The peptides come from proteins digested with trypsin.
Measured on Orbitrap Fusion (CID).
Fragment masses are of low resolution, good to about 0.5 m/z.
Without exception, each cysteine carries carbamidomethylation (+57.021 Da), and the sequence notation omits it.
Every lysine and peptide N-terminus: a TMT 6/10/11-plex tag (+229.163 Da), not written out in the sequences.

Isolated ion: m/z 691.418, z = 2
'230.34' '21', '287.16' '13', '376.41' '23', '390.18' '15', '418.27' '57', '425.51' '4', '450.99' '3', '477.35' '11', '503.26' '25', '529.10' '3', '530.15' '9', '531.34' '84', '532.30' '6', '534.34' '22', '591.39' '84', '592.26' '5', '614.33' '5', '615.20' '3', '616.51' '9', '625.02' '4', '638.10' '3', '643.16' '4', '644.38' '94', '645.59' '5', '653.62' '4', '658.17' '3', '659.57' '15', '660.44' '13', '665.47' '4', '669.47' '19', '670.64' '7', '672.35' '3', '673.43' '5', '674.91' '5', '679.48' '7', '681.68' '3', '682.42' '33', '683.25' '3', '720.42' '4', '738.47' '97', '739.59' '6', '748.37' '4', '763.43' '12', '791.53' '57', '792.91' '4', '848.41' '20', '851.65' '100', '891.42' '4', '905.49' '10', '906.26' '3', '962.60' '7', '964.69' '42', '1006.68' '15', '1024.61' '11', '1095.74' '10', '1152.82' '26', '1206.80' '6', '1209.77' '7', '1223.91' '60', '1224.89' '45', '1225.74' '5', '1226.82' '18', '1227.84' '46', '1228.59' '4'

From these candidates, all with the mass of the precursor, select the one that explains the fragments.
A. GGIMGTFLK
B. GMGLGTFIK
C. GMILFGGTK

Final answer: C, GMILFGGTK.

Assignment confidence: 99%
Ion assignments:
- 287.16: b1+
- 376.41: y1+
- 390.18: a2+
- 418.27: b2+
- 477.35: y2+
- 503.26: a3+
- 531.34: b3+
- 532.30: b3+ M+1
- 534.34: y3+
- 591.39: y4+
- 592.26: y4+ M+1
- 644.38: b4+
- 682.42: parent-H2O++
- 720.42: y5-H2O+
- 738.47: y5+
- 739.59: y5+ M+1
- 791.53: b5+
- 848.41: b6+
- 851.65: y6+
- 905.49: b7+
- 964.69: y7+
- 1006.68: b8+
- 1095.74: y8+